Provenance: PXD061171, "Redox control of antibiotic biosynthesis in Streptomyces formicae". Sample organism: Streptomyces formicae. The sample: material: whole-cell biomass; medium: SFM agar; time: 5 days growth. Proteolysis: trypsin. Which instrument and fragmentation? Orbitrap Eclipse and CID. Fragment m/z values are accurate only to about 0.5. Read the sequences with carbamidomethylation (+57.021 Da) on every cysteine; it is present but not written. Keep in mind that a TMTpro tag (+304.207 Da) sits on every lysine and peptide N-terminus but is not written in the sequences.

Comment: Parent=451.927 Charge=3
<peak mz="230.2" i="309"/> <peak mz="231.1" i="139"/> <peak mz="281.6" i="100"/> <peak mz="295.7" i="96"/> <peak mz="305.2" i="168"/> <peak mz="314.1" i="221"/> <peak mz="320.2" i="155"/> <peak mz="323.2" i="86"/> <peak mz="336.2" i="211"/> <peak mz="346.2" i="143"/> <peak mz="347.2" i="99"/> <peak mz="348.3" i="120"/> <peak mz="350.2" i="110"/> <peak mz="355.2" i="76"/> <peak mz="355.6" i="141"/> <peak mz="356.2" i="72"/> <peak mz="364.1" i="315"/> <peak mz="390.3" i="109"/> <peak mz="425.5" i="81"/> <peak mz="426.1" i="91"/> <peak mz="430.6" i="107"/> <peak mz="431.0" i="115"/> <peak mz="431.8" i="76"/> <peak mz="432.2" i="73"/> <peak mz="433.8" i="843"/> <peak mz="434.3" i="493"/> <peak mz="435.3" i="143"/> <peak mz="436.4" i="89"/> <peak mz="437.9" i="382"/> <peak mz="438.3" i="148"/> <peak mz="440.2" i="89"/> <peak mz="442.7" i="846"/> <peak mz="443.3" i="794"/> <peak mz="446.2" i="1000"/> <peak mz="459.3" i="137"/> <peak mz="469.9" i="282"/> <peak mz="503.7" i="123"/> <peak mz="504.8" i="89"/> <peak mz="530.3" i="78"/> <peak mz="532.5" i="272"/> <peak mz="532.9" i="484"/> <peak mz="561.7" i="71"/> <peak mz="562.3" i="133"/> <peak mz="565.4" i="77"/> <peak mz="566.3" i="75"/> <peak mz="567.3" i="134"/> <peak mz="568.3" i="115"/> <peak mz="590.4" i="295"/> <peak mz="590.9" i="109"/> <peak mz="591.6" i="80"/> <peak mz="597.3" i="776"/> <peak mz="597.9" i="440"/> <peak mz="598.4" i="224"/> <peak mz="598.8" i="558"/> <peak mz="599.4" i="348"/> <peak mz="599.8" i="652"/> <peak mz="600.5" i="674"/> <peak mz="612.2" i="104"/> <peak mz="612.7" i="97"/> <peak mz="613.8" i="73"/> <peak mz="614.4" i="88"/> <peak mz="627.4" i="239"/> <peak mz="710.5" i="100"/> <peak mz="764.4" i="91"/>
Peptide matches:
#1 REHPALGGGR | near certain
Cleavages seen: 6 of 9
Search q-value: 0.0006
Taxon: Streptomyces formicae
Measured neutral mass: 1352.759 Da
Stretches of unproven order: R1-E2, G9-R10
Matched peaks: 346.2 y4, 459.3 y5, 230.2 y5^2, 530.3 y6, 627.4 y7, 314.1 y7^2, 764.4 y8, 295.7 b2^2, 364.1 b3^2, 561.7 b8^2, 590.4 b2 or b9^2, 446.2 p-H2O^3